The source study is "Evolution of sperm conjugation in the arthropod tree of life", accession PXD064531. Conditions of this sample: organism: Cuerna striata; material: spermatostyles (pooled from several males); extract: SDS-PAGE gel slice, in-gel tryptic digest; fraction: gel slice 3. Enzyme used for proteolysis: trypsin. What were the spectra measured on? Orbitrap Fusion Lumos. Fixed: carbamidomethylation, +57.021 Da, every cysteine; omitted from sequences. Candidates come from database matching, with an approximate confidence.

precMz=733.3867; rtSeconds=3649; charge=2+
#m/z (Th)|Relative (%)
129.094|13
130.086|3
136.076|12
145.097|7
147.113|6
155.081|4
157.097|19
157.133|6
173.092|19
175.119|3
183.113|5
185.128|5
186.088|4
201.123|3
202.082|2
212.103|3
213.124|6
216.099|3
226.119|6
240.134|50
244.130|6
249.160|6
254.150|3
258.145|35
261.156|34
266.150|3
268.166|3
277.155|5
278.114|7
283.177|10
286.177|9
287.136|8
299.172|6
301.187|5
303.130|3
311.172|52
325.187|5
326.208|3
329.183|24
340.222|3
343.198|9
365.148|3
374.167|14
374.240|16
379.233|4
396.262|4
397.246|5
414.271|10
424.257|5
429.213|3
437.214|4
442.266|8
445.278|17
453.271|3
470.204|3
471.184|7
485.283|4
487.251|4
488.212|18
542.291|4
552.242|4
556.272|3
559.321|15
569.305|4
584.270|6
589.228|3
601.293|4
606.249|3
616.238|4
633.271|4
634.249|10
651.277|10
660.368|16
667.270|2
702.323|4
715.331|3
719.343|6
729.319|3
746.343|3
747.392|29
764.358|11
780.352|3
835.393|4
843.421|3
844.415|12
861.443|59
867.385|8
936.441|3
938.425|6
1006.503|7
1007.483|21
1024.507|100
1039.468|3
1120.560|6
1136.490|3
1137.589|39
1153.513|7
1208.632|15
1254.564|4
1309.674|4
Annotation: 147.113 = y(1) | 261.156 = y(2) | 374.240 = y(3) | 445.278 = y(4) | 559.321 = y(5) | 660.368 = y(6) | 861.443 = y(8) | 1024.507 = y(9) | 1137.589 = y(10) | 569.305 = y(10)++ | 1208.632 = y(11) | 1309.674 = y(12) | 157.097 = b(2) | 258.145 = b(3) | 329.183 = b(4) | 442.266 = b(5) | 130.086 = y(1)-NH3 | 244.130 = y(2)-NH3 | 542.291 = y(5)-NH3 | 844.415 = y(8)-NH3 | 1006.503 = y(9)-H2O | 1007.483 = y(9)-NH3 | 1120.560 = y(10)-NH3 | 240.134 = b(3)-H2O | 311.172 = b(4)-H2O | 424.257 = b(5)-H2O | 301.187 = a(4) | 414.271 = a(5) | 145.097 = int(TA-CO) | 155.081 = int(TA-H2O) | 157.133 = int(AL-CO) | 173.092 = int(TA) | 183.113 = int(VT-H2O) | 185.128 = int(AL) | 186.088 = int(NA) | 201.123 = int(VT) | 202.082 = int(NS) | 216.099 = int(TN) | 249.160 = int(LY-CO) | 268.166 = int(TAL-H2O) | 277.155 = int(LY) | 278.114 = int(YN) | 286.177 = int(TAL) | 287.136 = int(TNA) | 299.172 = int(NAI) | 303.130 = int(NST) | 365.148 = int(YNS) | 374.167 = int(STNA) | 136.076 = immonium Y
Putative peptide: GVTALYNSTNAINK
Posterior probability: 99%
PTMs: none
Molecular formula: C63H104N18O22
Error: +1.1 ppm
Explained intensity: 72%
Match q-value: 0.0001
Observed mass: 1464.759 Da